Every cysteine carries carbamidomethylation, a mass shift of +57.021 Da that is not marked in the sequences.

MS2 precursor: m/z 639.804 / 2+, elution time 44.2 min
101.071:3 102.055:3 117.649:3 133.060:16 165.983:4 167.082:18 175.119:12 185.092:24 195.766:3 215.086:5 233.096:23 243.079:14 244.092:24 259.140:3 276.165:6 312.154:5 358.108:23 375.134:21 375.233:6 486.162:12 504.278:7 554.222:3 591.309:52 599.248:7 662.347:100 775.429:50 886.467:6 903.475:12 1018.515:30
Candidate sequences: {"EMDQLASEVTR": "99%"}
Modifications: none
Molecular formula: C51H87N15O21S
Calculated monoisotopic mass: 1277.5922 Da
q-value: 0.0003
Peaks accounted for: y6 662.347; y5 591.309; y7 775.429; y9 1018.515; int DQ 244.092; b3-18 358.108; a2 233.096; int MDQ 375.134; b2-18 243.079; y1 175.119; b4-18 486.162; b5-18 599.248; y4 504.278; y2 276.165; y8-17 886.467; y3 375.233; a1 102.055; y2-17 259.140; immonium Q 101.071

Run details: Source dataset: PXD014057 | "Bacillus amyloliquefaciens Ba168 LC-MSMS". Source species: Bacillus amyloliquefaciens. Sample conditions: strain: Ba168 (CGMCC 6462); material: culture supernatant proteins; medium: inorganic nitrogen medium (glucose, ammonium sulfate); time: 72 h; extract: ammonium sulfate precipitate, tryptic digest. Enzyme used for proteolysis: trypsin. Run on Q Exactive.